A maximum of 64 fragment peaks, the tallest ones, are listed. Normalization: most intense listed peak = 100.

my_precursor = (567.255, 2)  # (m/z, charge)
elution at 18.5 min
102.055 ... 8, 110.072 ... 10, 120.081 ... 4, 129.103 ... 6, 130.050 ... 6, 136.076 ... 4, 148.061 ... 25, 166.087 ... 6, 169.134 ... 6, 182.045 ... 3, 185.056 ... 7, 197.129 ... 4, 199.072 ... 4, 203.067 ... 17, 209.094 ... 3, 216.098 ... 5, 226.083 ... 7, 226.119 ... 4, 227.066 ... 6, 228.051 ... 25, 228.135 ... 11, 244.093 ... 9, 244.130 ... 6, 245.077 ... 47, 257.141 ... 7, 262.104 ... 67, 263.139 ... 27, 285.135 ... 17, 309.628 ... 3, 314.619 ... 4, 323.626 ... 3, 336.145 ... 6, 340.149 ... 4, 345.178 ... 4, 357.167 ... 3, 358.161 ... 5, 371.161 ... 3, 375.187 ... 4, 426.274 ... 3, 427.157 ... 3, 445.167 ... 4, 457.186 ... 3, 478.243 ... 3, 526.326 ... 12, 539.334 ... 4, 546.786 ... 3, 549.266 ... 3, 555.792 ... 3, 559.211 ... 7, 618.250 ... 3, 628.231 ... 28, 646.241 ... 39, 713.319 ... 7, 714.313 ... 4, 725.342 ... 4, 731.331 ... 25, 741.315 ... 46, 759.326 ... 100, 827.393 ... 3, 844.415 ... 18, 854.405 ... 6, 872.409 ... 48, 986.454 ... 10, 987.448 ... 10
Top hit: HFC(cam)GGSLINE
How sure: 99%
Calculated monoisotopic mass: 1132.4971 Da; Explained intensity: 72%; Cleavages seen: 7 of 9; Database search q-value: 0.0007; Specificity: one end was not made by the enzyme
Ion assignments:
102.055 ... 8 [imm E], 110.072 ... 10 [imm H], 120.081 ... 4 [imm F], 129.103 ... 6 [?], 130.050 ... 6 [y1-H2O], 136.076 ... 4 [?], 148.061 ... 25 [y1], 166.087 ... 6 [?], 169.134 ... 6 [?], 182.045 ... 3 [?], 185.056 ... 7 [?], 197.129 ... 4 [?], 199.072 ... 4 [?], 203.067 ... 17 [?], 209.094 ... 3 [?], 216.098 ... 5 [?], 226.083 ... 7 [?], 226.119 ... 4 [?], 227.066 ... 6 [?], 228.051 ... 25 [?], 228.135 ... 11 [internal IN], 244.093 ... 9 [y2-H2O], 244.130 ... 6 [?], 245.077 ... 47 [y2-NH3], 257.141 ... 7 [a2], 262.104 ... 67 [y2], 263.139 ... 27 [?], 285.135 ... 17 [b2], 309.628 ... 3 [?], 314.619 ... 4 [b6-H2O++], 323.626 ... 3 [b6++], 336.145 ... 6 [?], 340.149 ... 4 [?], 345.178 ... 4 [?], 357.167 ... 3 [?], 358.161 ... 5 [y3-NH3], 371.161 ... 3 [b7-H2O++], 375.187 ... 4 [y3], 426.274 ... 3 [?], 427.157 ... 3 [b3-H2O], 445.167 ... 4 [b3], 457.186 ... 3 [?], 478.243 ... 3 [?], 526.326 ... 12 [?], 539.334 ... 4 [?], 546.786 ... 3 [?], 549.266 ... 3 [?], 555.792 ... 3 [?], 559.211 ... 7 [b5], 618.250 ... 3 [a6], 628.231 ... 28 [b6-H2O], 646.241 ... 39 [b6], 713.319 ... 7 [?], 714.313 ... 4 [?], 725.342 ... 4 [?], 731.331 ... 25 [a7], 741.315 ... 46 [b7-H2O], 759.326 ... 100 [b7], 827.393 ... 3 [?], 844.415 ... 18 [a8], 854.405 ... 6 [b8-H2O], 872.409 ... 48 [b8], 986.454 ... 10 [b9], 987.448 ... 10 [?]

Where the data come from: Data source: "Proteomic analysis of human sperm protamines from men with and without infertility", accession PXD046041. The sample material stems from Homo sapiens. Conditions of this sample: material: sperm; extract: acid-extracted protamines, gel bands of protamine 1 and 2. Digest: chymotrypsin. Instrument of acquisition: Orbitrap Fusion Lumos.